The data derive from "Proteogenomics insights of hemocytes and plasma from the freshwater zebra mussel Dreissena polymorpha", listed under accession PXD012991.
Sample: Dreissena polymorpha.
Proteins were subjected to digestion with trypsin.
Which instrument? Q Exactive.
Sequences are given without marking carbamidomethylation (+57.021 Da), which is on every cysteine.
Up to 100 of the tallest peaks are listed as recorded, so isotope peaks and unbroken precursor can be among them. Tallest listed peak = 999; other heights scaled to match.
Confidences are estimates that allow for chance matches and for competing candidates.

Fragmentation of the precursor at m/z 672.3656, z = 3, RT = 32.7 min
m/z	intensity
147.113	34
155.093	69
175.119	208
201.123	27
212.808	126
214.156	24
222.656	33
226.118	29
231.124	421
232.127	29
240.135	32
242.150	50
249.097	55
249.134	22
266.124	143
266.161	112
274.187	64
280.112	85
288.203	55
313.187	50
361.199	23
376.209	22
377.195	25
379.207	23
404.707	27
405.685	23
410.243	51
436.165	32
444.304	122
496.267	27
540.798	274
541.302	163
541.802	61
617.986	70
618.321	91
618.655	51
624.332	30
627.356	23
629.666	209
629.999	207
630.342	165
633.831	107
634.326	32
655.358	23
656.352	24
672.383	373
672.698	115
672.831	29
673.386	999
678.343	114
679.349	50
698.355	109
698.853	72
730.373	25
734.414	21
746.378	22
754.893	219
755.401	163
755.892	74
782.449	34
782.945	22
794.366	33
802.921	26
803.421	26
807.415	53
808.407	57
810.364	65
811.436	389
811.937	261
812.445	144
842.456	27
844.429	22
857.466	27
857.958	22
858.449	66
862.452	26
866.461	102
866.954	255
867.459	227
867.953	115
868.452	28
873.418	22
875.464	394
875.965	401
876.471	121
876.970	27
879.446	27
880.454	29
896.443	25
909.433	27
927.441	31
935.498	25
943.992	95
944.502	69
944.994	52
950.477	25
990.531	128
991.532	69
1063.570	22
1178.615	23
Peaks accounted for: [(175.12, "y1"), (214.16, "int(QL-28)"), (222.66, "y3^2"), (242.15, "int(QL)"), (249.13, "b2-17"), (266.12, "int(HQ)"), (266.16, "b2"), (288.20, "y2"), (376.21, "b3-18"), (377.20, "b3-17"), (379.21, "int(HQL)"), (404.71, "y6-17^2"), (444.30, "y3"), (540.80, "y9^2"), (541.30, "y9^2 iso1"), (541.80, "y9^2 iso2"), (629.67, "y16^3"), (630.00, "y16^3 iso1"), (633.83, "y11^2"), (655.36, "b12-18^2"), (698.36, "y12^2"), (698.85, "y12^2 iso1"), (746.38, "y13-17^2"), (754.89, "y13^2"), (755.40, "y13^2 iso1"), (802.92, "y14-17^2"), (803.42, "y14-17^2 iso1"), (807.42, "y6-18"), (808.41, "y6-17"), (811.44, "y14^2"), (811.94, "y14^2 iso1"), (812.45, "y14^2 iso2"), (866.46, "y15-18^2"), (866.95, "y15-17^2"), (867.46, "y15-17^2 iso1"), (875.46, "y15^2"), (875.97, "y15^2 iso1"), (876.47, "y15^2 iso2"), (876.97, "y15^2 iso3"), (879.45, "y7-17"), (880.45, "y7-17 iso1"), (935.50, "b8"), (943.99, "y16^2"), (950.48, "y8-17"), (1063.57, "y9-17")]
Assignment: KHQLLEADIAAHEDRIR (confident)
Mods: none | Molecular formula: C86H143N29O27 | Calculated monoisotopic mass: 2014.0708 Da | Mass error: +2.1 ppm | Matched intensity: 54%